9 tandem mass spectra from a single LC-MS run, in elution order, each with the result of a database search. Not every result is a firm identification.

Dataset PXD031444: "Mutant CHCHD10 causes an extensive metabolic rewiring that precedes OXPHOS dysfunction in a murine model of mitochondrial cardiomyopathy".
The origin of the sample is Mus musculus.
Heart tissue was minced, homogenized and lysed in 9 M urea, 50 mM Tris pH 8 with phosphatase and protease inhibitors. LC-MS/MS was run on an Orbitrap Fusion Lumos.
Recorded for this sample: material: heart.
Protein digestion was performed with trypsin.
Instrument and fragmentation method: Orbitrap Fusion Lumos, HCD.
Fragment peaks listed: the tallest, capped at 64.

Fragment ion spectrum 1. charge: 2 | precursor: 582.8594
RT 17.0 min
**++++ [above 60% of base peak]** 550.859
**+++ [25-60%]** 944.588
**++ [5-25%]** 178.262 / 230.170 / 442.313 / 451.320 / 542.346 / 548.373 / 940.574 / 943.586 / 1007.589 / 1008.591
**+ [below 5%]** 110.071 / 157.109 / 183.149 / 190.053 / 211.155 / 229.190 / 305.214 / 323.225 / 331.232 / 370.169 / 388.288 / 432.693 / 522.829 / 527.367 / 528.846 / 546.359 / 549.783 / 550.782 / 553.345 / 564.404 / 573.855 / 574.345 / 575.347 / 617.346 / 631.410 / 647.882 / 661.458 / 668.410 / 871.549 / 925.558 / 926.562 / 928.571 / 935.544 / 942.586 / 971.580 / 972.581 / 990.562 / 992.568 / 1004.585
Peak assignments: y1 = 451.320, y2 = 548.373, y6 = 1008.591, b5 = 617.346, y3-CH4SO = 631.410, b5-CH4SO = 553.345, parent-CH4SO^2 = 550.859, parent-H2O^2 = 573.855, parent-NH3^2 = 574.345, cleaved tag = 305.214
Top candidate: RVTIM[Oxidation]PK[TMTpro]
Conf.: 0.45
Other candidates: something unlisted 0.55

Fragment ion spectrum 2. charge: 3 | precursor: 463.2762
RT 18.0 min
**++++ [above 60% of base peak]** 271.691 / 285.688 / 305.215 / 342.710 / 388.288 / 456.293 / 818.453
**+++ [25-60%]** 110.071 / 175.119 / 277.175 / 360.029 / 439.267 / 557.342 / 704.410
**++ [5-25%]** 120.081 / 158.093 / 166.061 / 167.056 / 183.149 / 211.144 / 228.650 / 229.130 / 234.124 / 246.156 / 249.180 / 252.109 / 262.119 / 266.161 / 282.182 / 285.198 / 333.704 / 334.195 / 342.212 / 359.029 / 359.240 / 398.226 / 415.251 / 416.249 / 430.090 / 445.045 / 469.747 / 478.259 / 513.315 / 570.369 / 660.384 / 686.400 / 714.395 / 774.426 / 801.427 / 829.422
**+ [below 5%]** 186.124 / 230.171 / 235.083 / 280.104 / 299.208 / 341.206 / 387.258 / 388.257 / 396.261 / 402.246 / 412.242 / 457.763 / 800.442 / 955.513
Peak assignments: y1 = 175.119, y2 = 246.156, y3 = 359.240, y4 = 456.293, y4^2 = 228.650, y5 = 557.342, y6 = 704.410, y7 = 818.453, y8 = 955.513, y8^2 = 478.259, b2 = 570.369, b2^2 = 285.688, b3^2 = 342.710, b4^2 = 416.249, y1-NH3 = 158.093, y2-NH3 = 229.130, y3-NH3 = 342.212, y4-NH3 = 439.267, y6-H2O = 686.400, y7-H2O = 800.442, y7-NH3 = 801.427, y8-NH3^2 = 469.747, b2-NH3^2 = 277.175, b3-H2O^2 = 333.704, b3-NH3^2 = 334.195, b5-H2O^2 = 457.763, internal-PL-CO = 183.149, internal-PL = 211.144, internal-NF-CO = 234.124, internal-HN = 252.109, internal-NF = 262.119, internal-PLA = 282.182, immonium H = 110.071, immonium F = 120.081, cleaved tag = 305.215
Top candidate: [TMTpro]-KHNFTPLAR
Conf.: 0.65
Other candidates: K[TMTpro]HNFTPLAR 0.30
Too few site-determining ions to place the modification firmly.

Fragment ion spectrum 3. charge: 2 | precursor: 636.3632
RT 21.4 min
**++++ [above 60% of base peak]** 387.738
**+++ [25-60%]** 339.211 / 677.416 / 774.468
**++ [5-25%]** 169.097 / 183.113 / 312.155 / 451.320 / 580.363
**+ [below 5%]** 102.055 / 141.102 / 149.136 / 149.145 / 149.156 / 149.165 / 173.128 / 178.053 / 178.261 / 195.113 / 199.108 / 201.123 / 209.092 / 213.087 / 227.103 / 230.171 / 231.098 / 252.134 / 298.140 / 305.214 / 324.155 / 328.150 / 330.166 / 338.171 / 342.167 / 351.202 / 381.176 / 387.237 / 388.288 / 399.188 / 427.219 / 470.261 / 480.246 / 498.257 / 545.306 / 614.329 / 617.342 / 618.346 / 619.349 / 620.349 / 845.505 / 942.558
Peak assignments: y1 = 451.320, y2 = 580.363, y3 = 677.416, y4 = 774.468, y4^2 = 387.738, y5 = 845.505, y6 = 942.558, b2 = 201.123, b3 = 330.166, b4 = 427.219, b5 = 498.257, b2-H2O = 183.113, b3-H2O = 312.155, b5-H2O = 480.246, a2 = 173.128, a5 = 470.261, internal-PA-CO = 141.102, internal-PA = 169.097, internal-PP = 195.113, internal-EP-CO = 199.108, internal-EP-H2O = 209.092, internal-TE-H2O = 213.087, internal-EP = 227.103, internal-TE = 231.098, internal-EPA = 298.140, internal-PPE = 324.155, internal-TEP = 328.150, internal-TEPA = 399.188, immonium E = 102.055, cleaved tag = 305.214
Top candidate: VTEPAPPEK[TMTpro]
Conf.: 0.99
Other candidates: -
Modified residues: a TMTpro tag on K9

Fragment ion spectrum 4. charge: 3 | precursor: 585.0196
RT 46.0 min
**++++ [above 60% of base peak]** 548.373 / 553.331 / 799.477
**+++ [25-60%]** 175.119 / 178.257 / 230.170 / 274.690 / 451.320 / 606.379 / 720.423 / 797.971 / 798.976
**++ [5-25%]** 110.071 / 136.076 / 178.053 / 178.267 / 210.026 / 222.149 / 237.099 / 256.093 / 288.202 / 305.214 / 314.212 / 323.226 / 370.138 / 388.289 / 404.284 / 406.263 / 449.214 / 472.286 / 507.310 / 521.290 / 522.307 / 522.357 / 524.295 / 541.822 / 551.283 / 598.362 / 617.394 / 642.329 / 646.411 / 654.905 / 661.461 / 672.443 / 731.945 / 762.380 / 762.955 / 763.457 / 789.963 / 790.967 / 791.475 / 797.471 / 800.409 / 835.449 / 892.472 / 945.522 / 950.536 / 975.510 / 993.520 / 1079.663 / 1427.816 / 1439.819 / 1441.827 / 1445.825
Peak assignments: y1 = 451.320, y2 = 548.373, y2^2 = 274.690, y3 = 661.461, b1 = 406.263, b2 = 507.310, b3 = 606.379, b4 = 720.423, b5 = 835.449, b6 = 892.472, b7 = 993.520, b7-H2O = 975.510, cleaved tag = 305.214
Top candidate: [TMTpro]-TTVNN[Deamidated]GTVLPK[TMTpro]
Conf.: 0.99
Other candidates: -
Modified residues: a TMTpro tag on the N-terminus, deamidation on N5 and a TMTpro tag on K11

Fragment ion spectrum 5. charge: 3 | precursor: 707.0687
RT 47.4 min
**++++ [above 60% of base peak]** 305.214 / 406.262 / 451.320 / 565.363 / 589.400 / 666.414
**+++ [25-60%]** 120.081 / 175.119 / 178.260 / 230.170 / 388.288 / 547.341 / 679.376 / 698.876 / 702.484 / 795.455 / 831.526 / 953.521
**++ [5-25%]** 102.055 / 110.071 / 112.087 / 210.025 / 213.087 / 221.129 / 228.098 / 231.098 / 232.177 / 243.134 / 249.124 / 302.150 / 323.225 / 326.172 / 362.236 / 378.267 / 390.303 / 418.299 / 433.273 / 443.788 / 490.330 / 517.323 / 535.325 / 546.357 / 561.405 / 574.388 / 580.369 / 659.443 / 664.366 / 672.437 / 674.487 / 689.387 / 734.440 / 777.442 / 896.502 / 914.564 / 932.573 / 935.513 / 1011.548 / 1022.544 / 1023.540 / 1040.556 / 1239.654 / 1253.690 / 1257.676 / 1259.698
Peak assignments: y1 = 451.320, y2 = 565.363, y3 = 666.414, y4 = 795.455, y5 = 896.502, y6 = 953.521, y7 = 1040.556, b2 = 490.330, b3 = 589.400, b4 = 702.484, b5 = 831.526, b6 = 932.573, y4-H2O = 777.442, y6-H2O = 935.513, y7-H2O = 1022.544, b6-H2O = 914.564, a3 = 561.405, a4 = 674.487, internal-ET-H2O = 213.087, internal-TF-CO = 221.129, internal-ET = 231.098, internal-LE = 243.134, internal-TF = 249.124, immonium E = 102.055, immonium F = 120.081, cleaved tag = 305.214
Top candidate: K[TMTpro]GVLETFSGTETNK[TMTpro]
Conf.: 0.98
Other candidates: -
Modified residues: a TMTpro tag on K1 and a TMTpro tag on K14

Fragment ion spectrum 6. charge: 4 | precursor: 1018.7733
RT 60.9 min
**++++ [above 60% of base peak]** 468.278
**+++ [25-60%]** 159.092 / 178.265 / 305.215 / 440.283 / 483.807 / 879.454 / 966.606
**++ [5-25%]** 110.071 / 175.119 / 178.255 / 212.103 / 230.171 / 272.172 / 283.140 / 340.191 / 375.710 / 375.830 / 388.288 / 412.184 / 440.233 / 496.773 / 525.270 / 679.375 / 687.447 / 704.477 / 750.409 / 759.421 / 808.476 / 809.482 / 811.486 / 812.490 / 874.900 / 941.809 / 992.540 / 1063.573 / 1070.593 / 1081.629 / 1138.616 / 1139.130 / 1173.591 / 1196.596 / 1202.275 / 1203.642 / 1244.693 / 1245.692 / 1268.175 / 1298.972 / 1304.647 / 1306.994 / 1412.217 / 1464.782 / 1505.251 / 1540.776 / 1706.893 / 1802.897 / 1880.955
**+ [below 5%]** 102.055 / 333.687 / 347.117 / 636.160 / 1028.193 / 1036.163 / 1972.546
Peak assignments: y1 = 175.119, y2 = 272.172, y3 = 704.477, y5 = 966.606, y5^2 = 483.807, y6 = 1081.629, y7 = 1244.693, y9 = 1464.782, y12^2 = 1070.593, y13^2 = 1139.130, y14^2 = 1203.642, y15^2 = 1268.175, y17^2 = 1412.217, y17^3 = 941.809, y18^2 = 1505.251, y19^2 = 1540.776, y24^2 = 1802.897, y24^3 = 1202.275, b1 = 468.278, b3 = 679.375, b4 = 750.409, b5 = 879.454, b6 = 992.540, b7 = 1063.573, b16^2 = 1304.647, b20^3 = 1036.163, y3-NH3 = 687.447, a1 = 440.283, internal-PN = 212.103, internal-PNA = 283.140, internal-WC[Carbamidomethyl] = 347.117, internal-PNAE = 412.184, internal-PNAEL = 525.270, immonium E = 102.055, immonium H = 110.071, immonium W = 159.092, cleaved tag = 305.215, y7+i = 1245.692
Top candidate: [TMTpro]-YPNAELAWC[Carbamidomethyl]QEEHK[TMTpro]NQ[Deamidated]GYYDYVK[TMTpro]PR
Conf.: 0.50
Other candidates: [TMTpro]-YPNAELAWC[Carbamidomethyl]QEEHK[TMTpro]N[Deamidated]QGYYDYVK[TMTpro]PR 0.40
Too few site-determining ions to place the modification firmly.

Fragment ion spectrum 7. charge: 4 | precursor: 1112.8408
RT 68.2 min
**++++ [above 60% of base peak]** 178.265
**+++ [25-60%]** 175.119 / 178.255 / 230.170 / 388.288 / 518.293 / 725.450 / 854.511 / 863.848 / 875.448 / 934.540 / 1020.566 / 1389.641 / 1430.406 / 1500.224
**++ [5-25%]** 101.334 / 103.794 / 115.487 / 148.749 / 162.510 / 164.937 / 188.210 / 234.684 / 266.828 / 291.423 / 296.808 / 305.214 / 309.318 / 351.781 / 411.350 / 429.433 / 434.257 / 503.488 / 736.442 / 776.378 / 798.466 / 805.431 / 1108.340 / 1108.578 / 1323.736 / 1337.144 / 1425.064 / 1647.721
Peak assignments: nothing assigned
Top candidate: not identified

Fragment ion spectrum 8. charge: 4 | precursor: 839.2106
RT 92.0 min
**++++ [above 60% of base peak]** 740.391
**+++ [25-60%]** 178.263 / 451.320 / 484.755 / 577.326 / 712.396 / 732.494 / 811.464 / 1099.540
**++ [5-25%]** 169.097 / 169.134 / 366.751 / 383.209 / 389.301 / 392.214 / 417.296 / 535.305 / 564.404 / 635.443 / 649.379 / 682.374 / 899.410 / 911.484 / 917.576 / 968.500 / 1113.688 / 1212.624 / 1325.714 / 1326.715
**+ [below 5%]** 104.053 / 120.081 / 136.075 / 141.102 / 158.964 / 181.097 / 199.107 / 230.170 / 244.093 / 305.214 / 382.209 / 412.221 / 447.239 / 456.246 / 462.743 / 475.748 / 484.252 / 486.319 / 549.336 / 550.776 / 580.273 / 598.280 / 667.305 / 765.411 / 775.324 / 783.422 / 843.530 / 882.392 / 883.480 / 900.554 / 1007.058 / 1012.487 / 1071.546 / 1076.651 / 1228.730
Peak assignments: y1 = 451.320, y2 = 564.404, y3 = 635.443, y4 = 732.494, y4^2 = 366.751, y6 = 917.576, y8 = 1113.688, y9 = 1228.730, b2 = 535.305, b3 = 682.374, b4 = 783.422, b5 = 911.484, b6 = 968.500, b7 = 1099.540, b8 = 1212.624, b9 = 1325.714, y5-NH3 = 843.530, y6-NH3 = 900.554, b4-H2O = 765.411, a5 = 883.480, a7 = 1071.546, internal-PVGQ = 382.209, immonium M = 104.053, immonium F = 120.081, cleaved tag = 305.214, b9+i = 1326.715
Top candidate: [TMTpro]-TEFTQGMILP[Oxidation]TVNGESVDPVGQPALK[TMTpro] as its M+1 isotope
Conf.: 0.98
Other candidates: -
Modified residues: a TMTpro tag on the N-terminus, oxidation on P10 and a TMTpro tag on K26

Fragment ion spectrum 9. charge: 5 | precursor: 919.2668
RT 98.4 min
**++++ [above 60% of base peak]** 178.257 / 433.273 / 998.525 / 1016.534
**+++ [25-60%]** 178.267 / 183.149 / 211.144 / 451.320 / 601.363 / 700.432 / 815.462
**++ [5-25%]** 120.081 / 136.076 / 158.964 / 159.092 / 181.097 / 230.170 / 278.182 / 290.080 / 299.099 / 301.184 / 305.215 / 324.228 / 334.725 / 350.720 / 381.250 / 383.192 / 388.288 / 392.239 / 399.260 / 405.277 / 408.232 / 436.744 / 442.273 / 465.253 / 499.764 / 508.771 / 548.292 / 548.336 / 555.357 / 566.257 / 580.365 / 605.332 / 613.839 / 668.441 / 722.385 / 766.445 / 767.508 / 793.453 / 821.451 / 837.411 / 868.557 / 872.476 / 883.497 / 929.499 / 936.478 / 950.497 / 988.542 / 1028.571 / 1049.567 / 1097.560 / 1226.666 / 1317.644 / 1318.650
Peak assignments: y1 = 451.320, y2 = 580.365, y3 = 766.445, b1 = 442.273, b2 = 555.357, b2^2 = 278.182, b3 = 668.441, b3^2 = 334.725, b4 = 767.508, b5 = 868.557, immonium Y = 136.076, immonium W = 159.092, cleaved tag = 305.215
Top candidate: [TMTpro]-HLIVTPAGC[Carbamidomethyl]GEQN[Deamidated]M[Oxidation]IGMTPTVIAVHYLDQTEQWEK[TMTpro]
Conf.: 0.25
Other candidates: [TMTpro]-HLIVTPAGC[Carbamidomethyl]GEQNM[Oxidation]IGMTPTVIAVHYLDQTEQ[Deamidated]WEK[TMTpro] 0.05; [TMTpro]-HLIVTPAGC[Carbamidomethyl]GEQNM[Oxidation]IGMTPTVIAVHYLDQTEQWEK[TMTpro] as its M+1 isotope 0.05; [TMTpro]-HLIVTPAGC[Carbamidomethyl]GEQ[Deamidated]NM[Oxidation]IGMTPTVIAVHYLDQTEQWEK[TMTpro] 0.05; something unlisted 0.60
The 1 Da shift has two readings: isotope or deamidation.